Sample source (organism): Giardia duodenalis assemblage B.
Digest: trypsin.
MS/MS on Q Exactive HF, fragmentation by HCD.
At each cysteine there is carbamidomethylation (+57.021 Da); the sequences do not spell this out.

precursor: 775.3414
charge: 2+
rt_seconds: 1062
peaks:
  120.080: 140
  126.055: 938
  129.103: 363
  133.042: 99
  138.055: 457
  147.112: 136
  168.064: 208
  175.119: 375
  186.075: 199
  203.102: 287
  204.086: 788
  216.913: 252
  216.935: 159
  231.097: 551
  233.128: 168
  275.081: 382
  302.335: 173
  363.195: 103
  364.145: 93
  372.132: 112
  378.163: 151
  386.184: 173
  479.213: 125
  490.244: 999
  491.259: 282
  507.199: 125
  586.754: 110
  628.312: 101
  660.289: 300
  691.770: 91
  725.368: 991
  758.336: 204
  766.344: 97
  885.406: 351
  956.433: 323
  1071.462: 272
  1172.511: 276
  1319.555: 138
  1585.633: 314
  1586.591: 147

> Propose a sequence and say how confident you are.
TEFTDACPHGASTR (confidence 0.99)

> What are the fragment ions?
{"Imm-F": 120.080, "Imm-C(cam)": 133.042, "y1": 175.119, "a2": 203.102, "b2": 231.097, "y3": 363.195, "b3": 378.163, "b4": 479.213, "y5": 491.259, "y11++": 586.754, "y6": 628.312, "y12++": 660.289, "y7": 725.368, "prec-H2O++": 766.344, "y8": 885.406, "y9": 956.433, "y10": 1071.462, "y11": 1172.511, "y12": 1319.555}

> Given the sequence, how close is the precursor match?
Using the theoretical m/z of 775.3386, one obtains an error of +3.6 ppm.

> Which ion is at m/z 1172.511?
At m/z 1172.511 the ion is y11, which denotes the last 11 residues (TDACPHGASTR), charge 1+.